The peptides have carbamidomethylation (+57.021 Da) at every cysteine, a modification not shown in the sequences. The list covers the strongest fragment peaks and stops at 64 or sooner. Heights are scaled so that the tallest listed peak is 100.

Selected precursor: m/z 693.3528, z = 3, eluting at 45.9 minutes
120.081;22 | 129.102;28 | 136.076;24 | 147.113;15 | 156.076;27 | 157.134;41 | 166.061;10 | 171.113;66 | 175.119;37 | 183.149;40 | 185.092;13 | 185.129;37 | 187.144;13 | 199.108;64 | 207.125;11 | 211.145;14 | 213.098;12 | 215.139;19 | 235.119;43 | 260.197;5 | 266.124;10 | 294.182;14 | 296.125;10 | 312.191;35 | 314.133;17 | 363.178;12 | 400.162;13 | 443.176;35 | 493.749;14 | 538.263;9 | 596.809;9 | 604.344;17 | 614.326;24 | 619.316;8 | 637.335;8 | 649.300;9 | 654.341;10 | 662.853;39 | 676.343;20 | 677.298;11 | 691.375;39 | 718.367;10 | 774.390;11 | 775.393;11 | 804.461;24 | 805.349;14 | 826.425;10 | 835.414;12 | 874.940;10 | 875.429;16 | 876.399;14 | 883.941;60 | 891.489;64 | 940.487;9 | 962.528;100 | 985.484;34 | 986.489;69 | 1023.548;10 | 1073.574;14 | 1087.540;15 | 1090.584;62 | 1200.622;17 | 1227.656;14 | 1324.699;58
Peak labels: [(962.528, "y9"), (171.113, "a2"), (199.108, "b2"), (891.489, "y8"), (1090.584, "y10"), (883.941, "y16++"), (1324.699, "y12"), (235.119, "int PH"), (183.149, "int PL-CO"), (691.375, "y6"), (662.853, "y12++"), (175.119, "y1"), (312.191, "b3"), (443.176, "int PSEE"), (614.326, "y11++"), (804.461, "y7"), (215.139, "int TL"), (604.344, "y5"), (314.133, "int PSE"), (875.429, "y16-NH3++"), (1073.574, "y10-NH3"), (211.145, "int PL"), (1227.656, "y11"), (294.182, "b3-H2O"), (185.092, "int PS"), (187.144, "int TL-CO"), (363.178, "int PHQ"), (835.414, "y15++"), (207.125, "int PH-CO"), (874.940, "y16-H2O++"), (654.341, "y12-NH3++"), (296.125, "int PSE-H2O"), (718.367, "y13-H2O++"), (266.124, "int HQ"), (940.487, "y17++")]
Best hit: TPLPSEEPHQASLSSTLQR
Certainty: 0.99
PTMs: none
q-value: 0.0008
Protein: LIM domain only 7 (Lmo7, A0AAQ4VMW3)
Position in protein: 850-868
Organism: Mus musculus
Order taken from the database: T1-P2, S5-E7, S15-Q18

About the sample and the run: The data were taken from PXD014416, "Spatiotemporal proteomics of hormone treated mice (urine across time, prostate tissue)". Sampled organism(s): Mus musculus. Urine: 3 kDa filter, urea in-solution trypsin digestion, C18 desalting. Prostate: SDS/deoxycholate homogenization, 30 kDa filter-aided trypsin digestion, SCX and C18 cleanup. NanoLC C18, Q Exactive HF, top-15 DDA HCD, label-free. Sample details: material: prostate; treatment: untreated; time: 8 weeks. The digest was prepared with trypsin. MS/MS fragmentation: HCD.